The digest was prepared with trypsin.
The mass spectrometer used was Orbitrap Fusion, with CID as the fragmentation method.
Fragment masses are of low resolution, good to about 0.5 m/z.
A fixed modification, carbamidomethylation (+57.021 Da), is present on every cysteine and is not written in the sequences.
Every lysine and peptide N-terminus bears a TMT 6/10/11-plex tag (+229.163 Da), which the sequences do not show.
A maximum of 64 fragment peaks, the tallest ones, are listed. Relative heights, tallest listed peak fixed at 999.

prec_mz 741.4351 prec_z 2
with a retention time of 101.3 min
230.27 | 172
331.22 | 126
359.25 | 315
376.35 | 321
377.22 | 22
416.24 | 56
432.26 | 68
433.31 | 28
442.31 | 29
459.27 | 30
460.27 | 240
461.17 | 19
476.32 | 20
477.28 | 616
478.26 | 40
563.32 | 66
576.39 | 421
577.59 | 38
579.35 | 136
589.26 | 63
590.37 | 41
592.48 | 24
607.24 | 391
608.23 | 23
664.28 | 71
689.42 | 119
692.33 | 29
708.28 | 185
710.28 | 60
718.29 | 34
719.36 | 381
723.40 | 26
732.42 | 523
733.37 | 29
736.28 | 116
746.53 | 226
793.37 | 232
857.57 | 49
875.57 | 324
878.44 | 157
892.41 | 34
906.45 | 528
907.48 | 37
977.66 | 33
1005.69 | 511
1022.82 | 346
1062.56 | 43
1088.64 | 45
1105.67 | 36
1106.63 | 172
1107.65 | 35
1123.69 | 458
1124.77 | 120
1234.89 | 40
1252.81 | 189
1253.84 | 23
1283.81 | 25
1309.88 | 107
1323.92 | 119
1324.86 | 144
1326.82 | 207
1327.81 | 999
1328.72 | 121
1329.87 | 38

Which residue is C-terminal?
It is lysine (K).

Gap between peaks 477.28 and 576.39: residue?
The residue mass of valine (V) is 99.07, which matches the gap of 99.11.

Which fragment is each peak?
376.35 [y1 +K], 477.28 [y2 +T], 576.39 [y3 +V], 689.42 [y4 +L], 746.53 [y5 +G], 875.57 [y6 +E], 1022.82 [y7 +F], 1123.69 [y8 +T], 359.25 [b1 +E], 460.27 [b2 +T], 607.24 [b3 +F], 736.28 [b4 +E], 793.37 [b5 +G], 906.45 [b6 +L], 1005.69 [b7 +V], 1106.63 [b8 +T], 459.27 [y2-H2O], 857.57 [y6-H2O], 1105.67 [y8-H2O], 442.31 [b2-H2O], 589.26 [b3-H2O], 718.29 [b4-H2O], 1088.64 [b8-H2O], 331.22 [a1], 432.26 [a2], 579.35 [a3], 878.44 [a6], 977.66 [a7], 732.42 [parent-H2O++], 377.22 [y1 iso1], 461.17 [b2 iso1], 478.26 [y2 iso1], 608.23 [b3 iso1], 907.48 [b6 iso1], 1107.65 [b8 iso1], 1124.77 [y8 iso1]

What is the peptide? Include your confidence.
ETFEGLVTK
ID confidence: confident

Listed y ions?
y1, y2, y3, y4, y5, y6, y7 and y8.